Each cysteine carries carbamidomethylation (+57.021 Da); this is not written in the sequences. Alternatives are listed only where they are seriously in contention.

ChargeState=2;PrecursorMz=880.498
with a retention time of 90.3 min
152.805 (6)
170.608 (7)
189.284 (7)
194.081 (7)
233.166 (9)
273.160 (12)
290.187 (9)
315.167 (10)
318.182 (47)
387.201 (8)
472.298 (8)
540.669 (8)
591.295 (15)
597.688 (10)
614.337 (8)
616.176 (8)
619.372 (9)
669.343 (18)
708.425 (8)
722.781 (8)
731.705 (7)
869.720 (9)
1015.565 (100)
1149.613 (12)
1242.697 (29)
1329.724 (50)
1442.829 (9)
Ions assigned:
290.187  a3
315.167  int. ISGG
318.182  b3
591.295  y5
614.337  b7-H2O
669.343  int. PTLIED
1015.565  y9
1242.697  y12
1329.724  y13
1442.829  y14
Sequence: IGFISGGIPTLIEDLSK 90%
Mods: none; Monoisotopic mass: 1758.9768 Da; Bond coverage: 5 of 16; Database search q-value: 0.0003; Protein: Long-chain-fatty-acid--CoA ligase, putative (EHI_079300, C4M7S1); Residues: 288-304; Neutral mass: 1758.981 Da; Order not fixed by the main ion series: I1-F3, G6-I8, P9-I12, E13-K17

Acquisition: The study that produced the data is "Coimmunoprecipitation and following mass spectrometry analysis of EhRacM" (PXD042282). Material from Entamoeba histolytica HM-1:IMSS was analysed. Sample details: strain: HM-1:IMSS; material: trophozoites; genotype: HA-EhRacM overexpression; treatment: DSP crosslinking; medium: BIS medium; extract: anti-HA co-immunoprecipitation eluate. The proteins underwent trypsin digestion. The data come from Orbitrap Fusion Lumos.